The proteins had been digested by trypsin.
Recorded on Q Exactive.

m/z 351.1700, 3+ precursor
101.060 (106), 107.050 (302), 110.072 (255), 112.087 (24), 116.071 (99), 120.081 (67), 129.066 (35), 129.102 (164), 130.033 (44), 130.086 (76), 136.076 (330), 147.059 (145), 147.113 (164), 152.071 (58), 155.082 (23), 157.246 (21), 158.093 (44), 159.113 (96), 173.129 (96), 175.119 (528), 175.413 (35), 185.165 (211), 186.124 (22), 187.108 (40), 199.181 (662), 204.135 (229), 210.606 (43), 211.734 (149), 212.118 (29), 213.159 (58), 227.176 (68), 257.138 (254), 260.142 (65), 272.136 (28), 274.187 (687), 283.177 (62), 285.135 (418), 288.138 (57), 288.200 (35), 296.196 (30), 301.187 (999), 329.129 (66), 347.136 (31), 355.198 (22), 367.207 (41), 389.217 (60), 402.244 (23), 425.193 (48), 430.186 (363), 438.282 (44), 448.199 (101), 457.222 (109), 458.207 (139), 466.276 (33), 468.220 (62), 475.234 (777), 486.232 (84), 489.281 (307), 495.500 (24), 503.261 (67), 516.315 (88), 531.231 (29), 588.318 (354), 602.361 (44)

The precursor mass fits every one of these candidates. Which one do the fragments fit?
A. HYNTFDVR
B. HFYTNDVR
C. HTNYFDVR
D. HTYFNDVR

It's B: HFYTNDVR. Number of matched b and y ions: 3 for A, 6 for B, 3 for C and 4 for D.

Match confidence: confident
Peak identities: 274.187 y2+ | 175.119 y1+ | 285.135 b2+ | 430.186 b3-H2O+ | 136.076 imm(Y) | 110.072 imm(H) | 257.138 a2+ | 448.199 b3+ | 486.232 y4-NH3+ | 503.261 y4+ | 120.081 imm(F) | 389.217 y3+ | 158.093 y1-NH3+ | 531.231 b4-H2O+ | 112.087 imm(R-NH3)